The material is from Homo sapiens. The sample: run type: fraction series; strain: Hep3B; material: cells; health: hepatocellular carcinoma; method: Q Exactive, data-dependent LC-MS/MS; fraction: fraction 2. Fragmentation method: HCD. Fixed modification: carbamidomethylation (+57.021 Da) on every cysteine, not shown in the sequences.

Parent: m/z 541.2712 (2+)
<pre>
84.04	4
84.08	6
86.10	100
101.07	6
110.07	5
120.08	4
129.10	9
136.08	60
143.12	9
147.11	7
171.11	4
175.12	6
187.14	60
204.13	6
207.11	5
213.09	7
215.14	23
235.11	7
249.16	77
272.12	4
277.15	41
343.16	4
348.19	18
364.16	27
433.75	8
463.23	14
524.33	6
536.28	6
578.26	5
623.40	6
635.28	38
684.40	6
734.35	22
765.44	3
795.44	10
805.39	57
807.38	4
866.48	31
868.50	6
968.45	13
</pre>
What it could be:
* IYAVGDVCGK, probability 99%
Mass error: +0.4 ppm; Cleavages seen: 9 of 9; Protein match: Glutathione reductase, mitochondrial (GSR, P00390); Taxon: Homo sapiens; Measured neutral mass: 1080.528 Da; Residues whose order the peaks leave open: none
Explained peaks: 84.08: imm(K-NH3) | 86.10: imm(L/I) | 129.10: y1-H2O | 136.08: imm(Y) | 143.12: int. AV-CO | 147.11: y1 | 171.11: int. AV | 204.13: y2 | 207.11: int. YA-CO | 235.11: int. YA | 249.16: a2 | 272.12: int. VGD | 277.15: b2 | 343.16: int. AVGD | 348.19: b3 | 364.16: y3 | 463.23: y4 | 578.26: y5 | 635.28: y6 | 734.35: y7 | 805.39: y8 | 968.45: y9